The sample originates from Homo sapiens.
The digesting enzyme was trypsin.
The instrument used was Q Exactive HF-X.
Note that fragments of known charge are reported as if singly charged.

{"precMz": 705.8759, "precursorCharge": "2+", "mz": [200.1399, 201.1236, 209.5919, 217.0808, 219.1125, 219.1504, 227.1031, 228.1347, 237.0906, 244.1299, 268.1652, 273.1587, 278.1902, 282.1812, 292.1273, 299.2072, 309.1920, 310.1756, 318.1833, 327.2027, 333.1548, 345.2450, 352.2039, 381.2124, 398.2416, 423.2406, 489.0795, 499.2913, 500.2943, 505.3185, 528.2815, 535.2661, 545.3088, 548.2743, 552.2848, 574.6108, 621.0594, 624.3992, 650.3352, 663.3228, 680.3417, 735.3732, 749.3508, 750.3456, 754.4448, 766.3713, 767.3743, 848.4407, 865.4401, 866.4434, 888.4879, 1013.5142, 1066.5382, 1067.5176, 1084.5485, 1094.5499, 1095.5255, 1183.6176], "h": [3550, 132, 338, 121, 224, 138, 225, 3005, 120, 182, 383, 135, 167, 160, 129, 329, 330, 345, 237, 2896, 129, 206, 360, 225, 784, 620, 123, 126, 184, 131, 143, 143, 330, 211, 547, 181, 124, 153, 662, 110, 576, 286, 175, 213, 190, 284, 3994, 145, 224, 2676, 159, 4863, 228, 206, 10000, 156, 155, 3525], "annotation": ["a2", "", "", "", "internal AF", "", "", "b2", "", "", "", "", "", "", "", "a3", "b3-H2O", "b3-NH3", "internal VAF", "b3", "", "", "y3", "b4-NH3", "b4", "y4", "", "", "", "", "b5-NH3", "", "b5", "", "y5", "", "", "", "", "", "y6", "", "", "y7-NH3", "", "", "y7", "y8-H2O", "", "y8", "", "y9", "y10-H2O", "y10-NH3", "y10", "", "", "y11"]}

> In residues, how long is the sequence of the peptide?
It has 13 residues.

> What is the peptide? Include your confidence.
NLVAFVSQEAGNR[Label:13C(6)], probability 99%

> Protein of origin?
Proteasome assembly chaperone 3 (PSMG3, Q9BT73), residues 81 to 93.

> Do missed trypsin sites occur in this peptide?
Count: 0.

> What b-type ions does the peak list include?
b2, b3, b4 and b5.

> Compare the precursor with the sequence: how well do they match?
Error +1.0 ppm vs. calculated m/z 705.8752.